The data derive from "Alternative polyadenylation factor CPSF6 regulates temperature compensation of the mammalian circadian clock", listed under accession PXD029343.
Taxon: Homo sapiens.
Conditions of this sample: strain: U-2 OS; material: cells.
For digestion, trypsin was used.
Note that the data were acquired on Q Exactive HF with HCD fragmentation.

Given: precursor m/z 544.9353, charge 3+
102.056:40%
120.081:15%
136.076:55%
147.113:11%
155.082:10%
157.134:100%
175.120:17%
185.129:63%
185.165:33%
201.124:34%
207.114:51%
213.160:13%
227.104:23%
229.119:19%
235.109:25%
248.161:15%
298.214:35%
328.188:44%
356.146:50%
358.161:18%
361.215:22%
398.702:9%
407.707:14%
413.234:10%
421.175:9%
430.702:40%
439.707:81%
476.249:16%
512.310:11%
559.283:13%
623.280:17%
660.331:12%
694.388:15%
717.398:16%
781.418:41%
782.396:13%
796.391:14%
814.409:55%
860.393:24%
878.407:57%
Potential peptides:
- SFYPEEVSSM(ox)VLTK | fairly high, 90%
Calculated monoisotopic mass: 1631.7753 Da
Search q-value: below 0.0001
Protein match: Heat shock cognate 71 kDa protein (HSPA8, P11142)
Location: 113-126
Residues the ladder does not order: S1-F2, Y3-V7, S9-L12
What each peak is:
102.056,imm. E
120.081,imm. F
136.076,imm. Y
147.113,y1
207.114,a2
235.109,b2
248.161,y2
694.388,y6
781.418,y7
Probable second peptide in the scan: AILVDLEPGTM(ox)DSVR [z=3] - y1 175.120, b2 185.129, b3 298.214, y4 476.249, b5 512.310, y5 623.280, y8 878.407